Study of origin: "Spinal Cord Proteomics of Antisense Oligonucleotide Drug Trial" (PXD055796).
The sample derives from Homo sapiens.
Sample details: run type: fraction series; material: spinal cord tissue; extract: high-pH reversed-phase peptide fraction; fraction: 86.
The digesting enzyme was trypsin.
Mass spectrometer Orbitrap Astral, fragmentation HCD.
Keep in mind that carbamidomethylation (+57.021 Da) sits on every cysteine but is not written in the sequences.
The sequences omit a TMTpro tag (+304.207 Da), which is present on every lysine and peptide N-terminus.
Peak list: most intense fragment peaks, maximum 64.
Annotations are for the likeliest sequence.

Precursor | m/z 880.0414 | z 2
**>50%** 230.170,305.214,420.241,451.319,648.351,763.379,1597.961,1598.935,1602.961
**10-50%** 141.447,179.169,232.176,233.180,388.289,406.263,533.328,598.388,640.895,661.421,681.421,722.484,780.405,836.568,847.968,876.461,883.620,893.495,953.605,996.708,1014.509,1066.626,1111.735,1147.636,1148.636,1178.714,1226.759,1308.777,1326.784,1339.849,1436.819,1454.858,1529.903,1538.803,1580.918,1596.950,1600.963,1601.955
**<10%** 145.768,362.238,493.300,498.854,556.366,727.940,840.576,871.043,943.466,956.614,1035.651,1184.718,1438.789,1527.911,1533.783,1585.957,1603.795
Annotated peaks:
451.319	y1
883.620	y2
996.708	y3
1111.735	y4
556.366	y4^2+
1226.759	y5
1339.849	y6
420.241	b1
533.328	b2
648.351	b3
763.379	b4
876.461	b5
1308.777	b6
661.421	y6-18^2+
871.043	p-18^2+
305.214	tag ion
Possible peptides:
#1 DLDDLKK (very high, 99%)
PTMs: only the fixed ones; Intensity explained: 38%; Backbone bonds with an ion: 6 of 6; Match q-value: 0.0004; From protein: Sodium/potassium-transporting ATPase subunit alpha-3 (ATP1A3, P13637); Protein's organism: Homo sapiens; Neutral mass: 1758.068 Da